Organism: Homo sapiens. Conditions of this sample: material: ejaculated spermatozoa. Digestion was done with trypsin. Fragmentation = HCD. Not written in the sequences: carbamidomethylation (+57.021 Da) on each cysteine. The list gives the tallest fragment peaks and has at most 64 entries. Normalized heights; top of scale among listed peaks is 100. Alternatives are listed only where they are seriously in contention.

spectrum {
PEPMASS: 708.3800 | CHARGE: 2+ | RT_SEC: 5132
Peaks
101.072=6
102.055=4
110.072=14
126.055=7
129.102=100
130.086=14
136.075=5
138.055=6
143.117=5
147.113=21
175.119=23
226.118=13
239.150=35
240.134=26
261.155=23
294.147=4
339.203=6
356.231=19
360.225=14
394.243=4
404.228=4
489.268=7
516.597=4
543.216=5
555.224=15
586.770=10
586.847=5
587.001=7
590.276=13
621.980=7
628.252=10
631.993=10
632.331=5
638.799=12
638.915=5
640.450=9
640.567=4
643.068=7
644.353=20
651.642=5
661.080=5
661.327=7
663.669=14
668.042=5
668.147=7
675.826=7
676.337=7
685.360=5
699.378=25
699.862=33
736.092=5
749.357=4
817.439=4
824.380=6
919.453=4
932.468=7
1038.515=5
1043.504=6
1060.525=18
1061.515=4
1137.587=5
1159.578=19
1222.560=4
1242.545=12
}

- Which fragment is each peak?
  147.113 y(1) +K
261.155 y(2) +N
360.225 y(3) +V
489.268 y(4) +E
817.439 y(7) +TNL
932.468 y(8) +D
1060.525 y(9) +Q
1159.578 y(10) +V
644.353 y(11)²⁺ +K
356.231 b(3) +QKV
129.102 y(1)-H2O
130.086 y(1)-NH3
1043.504 y(9)-NH3
239.150 b(2)-H2O
240.134 b(2)-NH3
339.203 b(3)-NH3
1038.515 b(9)-H2O
1137.587 b(10)-H2O
101.072 a(1)
699.378 p-H2O²⁺
699.862 p-NH3²⁺
102.055 Imm-E

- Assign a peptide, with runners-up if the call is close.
  QKVQDTNLEVNK - 99%

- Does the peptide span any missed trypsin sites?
  1, located after K2.